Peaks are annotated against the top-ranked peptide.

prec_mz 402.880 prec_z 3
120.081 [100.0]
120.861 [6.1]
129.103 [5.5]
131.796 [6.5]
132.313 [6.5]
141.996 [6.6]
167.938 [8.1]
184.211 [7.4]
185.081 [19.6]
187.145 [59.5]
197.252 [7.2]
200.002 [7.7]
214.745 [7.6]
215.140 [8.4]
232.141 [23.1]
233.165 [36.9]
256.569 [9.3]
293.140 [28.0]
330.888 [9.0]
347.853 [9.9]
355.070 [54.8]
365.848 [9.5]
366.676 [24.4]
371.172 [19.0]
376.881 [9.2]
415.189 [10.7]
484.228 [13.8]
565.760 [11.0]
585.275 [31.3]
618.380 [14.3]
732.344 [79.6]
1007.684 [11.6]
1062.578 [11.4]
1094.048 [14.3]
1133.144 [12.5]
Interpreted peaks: 232.14 -> y2 +GR | 484.23 -> y4 +HD | 585.28 -> y5 +T | 293.14 -> y5++ | 732.34 -> y6 +F | 366.68 -> y6++ | 233.17 -> a2 | 187.15 -> LT-CO internal | 215.14 -> LT internal | 120.08 -> imm. F
Candidates, best first:
1) FLTLFTHDGR - 0.90
Modifications: none | Elemental formula: C56H83N15O15 | Monoisotopic mass: 1205.6193 Da | Bonds covered: 4 of 9 | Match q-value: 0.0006

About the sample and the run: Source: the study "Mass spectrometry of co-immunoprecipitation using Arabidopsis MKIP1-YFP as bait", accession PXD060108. The material is from Arabidopsis thaliana. Sample details: strain: Col-0; extract: anti-YFP co-immunoprecipitate. The proteins underwent trypsin digestion. Spectra were acquired on Q Exactive. The software merged each recognised isotope cluster into one peak at charge 1.